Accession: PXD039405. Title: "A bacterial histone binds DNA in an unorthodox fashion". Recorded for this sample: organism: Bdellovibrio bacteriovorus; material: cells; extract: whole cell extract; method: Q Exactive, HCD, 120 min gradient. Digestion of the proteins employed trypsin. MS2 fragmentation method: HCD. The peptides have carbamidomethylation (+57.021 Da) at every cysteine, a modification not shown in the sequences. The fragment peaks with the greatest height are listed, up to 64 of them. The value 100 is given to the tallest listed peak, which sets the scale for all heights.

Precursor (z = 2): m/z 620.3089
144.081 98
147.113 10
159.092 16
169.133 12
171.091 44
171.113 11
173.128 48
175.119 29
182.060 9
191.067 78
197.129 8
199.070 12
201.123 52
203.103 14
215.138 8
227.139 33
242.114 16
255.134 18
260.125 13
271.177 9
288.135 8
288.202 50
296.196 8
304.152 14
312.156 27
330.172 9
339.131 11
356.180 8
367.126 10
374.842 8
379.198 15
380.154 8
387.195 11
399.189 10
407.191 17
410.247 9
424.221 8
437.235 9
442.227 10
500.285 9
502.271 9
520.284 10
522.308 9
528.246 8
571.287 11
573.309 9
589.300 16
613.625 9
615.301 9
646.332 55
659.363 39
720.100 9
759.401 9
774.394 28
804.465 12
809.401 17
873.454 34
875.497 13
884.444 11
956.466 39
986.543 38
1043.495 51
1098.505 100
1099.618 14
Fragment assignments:
191.067,y2
304.152,y3
203.103,b2
260.125,b3
407.191,b4
520.284,b5
615.301,y6-H2O
242.114,b3-H2O
502.271,b5-H2O
589.300,b6-H2O
379.198,a4
Candidates, best first:
- TTGFISIESLGD (confidence 90%)
PTMs: none
Molecular formula: C54H86N12O21
Monoisotopic mass: 1238.6030 Da
Mass error: +0.2 ppm
Explained intensity: 16%
Protein match: Lipoprotein (B9G79_14175, A0A1Z3NAX3)
Location: 190-201
Taxon: Bdellovibrio bacteriovorus
Observed mass: 1238.603 Da